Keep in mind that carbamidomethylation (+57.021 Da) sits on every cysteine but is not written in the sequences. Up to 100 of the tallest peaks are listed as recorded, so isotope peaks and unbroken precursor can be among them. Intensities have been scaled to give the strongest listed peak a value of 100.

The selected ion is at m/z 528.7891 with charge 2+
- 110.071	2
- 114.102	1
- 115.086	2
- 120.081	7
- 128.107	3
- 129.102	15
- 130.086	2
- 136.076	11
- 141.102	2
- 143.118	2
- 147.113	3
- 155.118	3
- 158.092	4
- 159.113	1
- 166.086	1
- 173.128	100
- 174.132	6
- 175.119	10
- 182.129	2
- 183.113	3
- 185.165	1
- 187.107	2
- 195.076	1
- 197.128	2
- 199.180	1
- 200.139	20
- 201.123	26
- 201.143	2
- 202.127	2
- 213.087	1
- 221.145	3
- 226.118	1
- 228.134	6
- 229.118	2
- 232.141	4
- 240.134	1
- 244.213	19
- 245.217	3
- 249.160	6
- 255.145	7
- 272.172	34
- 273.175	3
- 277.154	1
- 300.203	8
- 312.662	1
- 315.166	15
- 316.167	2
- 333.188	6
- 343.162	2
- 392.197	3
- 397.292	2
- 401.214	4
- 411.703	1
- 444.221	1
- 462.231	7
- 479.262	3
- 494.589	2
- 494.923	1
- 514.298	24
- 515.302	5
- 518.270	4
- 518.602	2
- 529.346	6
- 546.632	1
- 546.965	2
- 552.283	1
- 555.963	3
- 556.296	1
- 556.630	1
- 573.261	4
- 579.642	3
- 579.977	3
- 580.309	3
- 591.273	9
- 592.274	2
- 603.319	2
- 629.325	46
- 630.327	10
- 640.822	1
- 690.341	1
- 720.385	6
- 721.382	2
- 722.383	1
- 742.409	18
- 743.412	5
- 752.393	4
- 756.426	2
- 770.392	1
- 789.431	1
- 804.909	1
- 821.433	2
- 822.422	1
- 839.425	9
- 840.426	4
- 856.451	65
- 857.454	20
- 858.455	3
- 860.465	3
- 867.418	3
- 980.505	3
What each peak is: y1 175.119, y2 272.172, y3 401.214, y4 514.298, y5 629.325, y6 742.409, y7 856.451, b2 201.123, b3 315.166, y1-17 158.092, y2-17 255.145, y7-17 839.425, b2-18 183.113, a2 173.128, int IN-28 200.139, int IN 228.134, int ID 229.118, int NID 343.162, a2+i 174.132, int IN-28+i 201.143, b2+i 202.127, y2+i 273.175, b3+i 316.167, y4+i 515.302, y5+i 630.327, y6+i 743.412, y7-17+i 840.426, y7+i 857.454, y7+2i 858.455
Possible sequences:
#1 SINIDLEPR | 99%
Modifications: none
Theoretical neutral mass: 1055.5611 Da
Intensity explained: 67%
Backbone bonds with an ion: 7 of 8
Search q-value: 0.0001
From protein: Tubulin gamma chain (G-TUB, P54401)
Protein positions: 63-71
Organism: Entamoeba histolytica
Stretches of unproven order: S1-I2

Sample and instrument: The analysed material came from Entamoeba histolytica HM-1:IMSS. The proteins had been digested by trypsin. MS/MS acquired on Orbitrap Fusion Lumos.